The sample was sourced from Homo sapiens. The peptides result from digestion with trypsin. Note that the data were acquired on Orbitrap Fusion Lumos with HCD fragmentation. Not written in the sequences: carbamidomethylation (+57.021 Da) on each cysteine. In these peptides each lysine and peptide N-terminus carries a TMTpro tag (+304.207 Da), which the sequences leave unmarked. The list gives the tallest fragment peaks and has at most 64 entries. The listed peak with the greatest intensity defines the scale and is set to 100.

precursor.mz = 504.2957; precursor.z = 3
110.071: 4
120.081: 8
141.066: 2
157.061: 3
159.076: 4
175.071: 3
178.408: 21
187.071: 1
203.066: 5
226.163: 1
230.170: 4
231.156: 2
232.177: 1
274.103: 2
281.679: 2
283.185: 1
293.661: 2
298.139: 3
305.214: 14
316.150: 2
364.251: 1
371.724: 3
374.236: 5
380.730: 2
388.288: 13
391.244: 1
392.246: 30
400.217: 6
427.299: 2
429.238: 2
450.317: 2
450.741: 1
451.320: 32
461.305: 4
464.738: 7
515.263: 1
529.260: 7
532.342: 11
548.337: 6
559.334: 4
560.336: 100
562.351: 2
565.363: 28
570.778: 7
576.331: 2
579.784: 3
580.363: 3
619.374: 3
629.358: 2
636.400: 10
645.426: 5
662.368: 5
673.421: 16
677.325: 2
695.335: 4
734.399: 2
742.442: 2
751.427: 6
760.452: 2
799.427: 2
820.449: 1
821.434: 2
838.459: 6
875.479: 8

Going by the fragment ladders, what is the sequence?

With a charge of 3+, the precursor at m/z 504.2957 amounts to 1509.865 Da as a neutral molecule.

y series read C-terminus first; origin at water plus a proton (19.018):
y1 451.320: +432.302 = K(+304.21)
y2 565.363: +114.043 = N
y3 636.400: +71.037 = A
y4 751.427: +115.027 = D
y5 838.459: +87.032 = S
Taking the last y ion from MH+ leaves 672.41 = a gap, left open

b ions, from the N-terminus, starting at a proton (1.007):
b1 392.246: +391.239 = S with the terminal +304.21
b3 560.336: +168.090 = possibly A + P (order not shown)
b4 673.421: +113.085 = L/I
b5 760.452: +87.031 = S
b6 875.479: +115.027 = D
MH+ - H2O - last b ion: 617.38 = a gap, left open

Partial sequence: S[gap 168.090]LSDANK. L stands for leucine or isoleucine, which have the same mass.

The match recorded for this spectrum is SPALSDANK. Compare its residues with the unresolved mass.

- PA: calculated 168.090, observed 168.090
Calculated mass 1509.865 Da; observed 1509.865 Da.

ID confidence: 0.99
Fragment matches: 159.076 [int(DA-CO)], 175.071 [int(SD-CO)], 187.071 [int(DA)], 203.066 [int(SD)], 226.163 [y1++], 274.103 [int(SDA)], 283.185 [y2++], 298.139 [int(LSD-H2O)], 305.214 [intact tag], 316.150 [int(LSD)], 364.251 [a1], 392.246 [b1], 451.320 [y1], 461.305 [a2], 532.342 [a3], 548.337 [y2-NH3], 560.336 [b3], 565.363 [y2], 619.374 [y3-NH3], 636.400 [y3], 645.426 [a4], 673.421 [b4], 734.399 [y4-NH3], 742.442 [b5-H2O], 751.427 [y4], 760.452 [b5], 820.449 [y5-H2O], 821.434 [y5-NH3], 838.459 [y5], 875.479 [b6]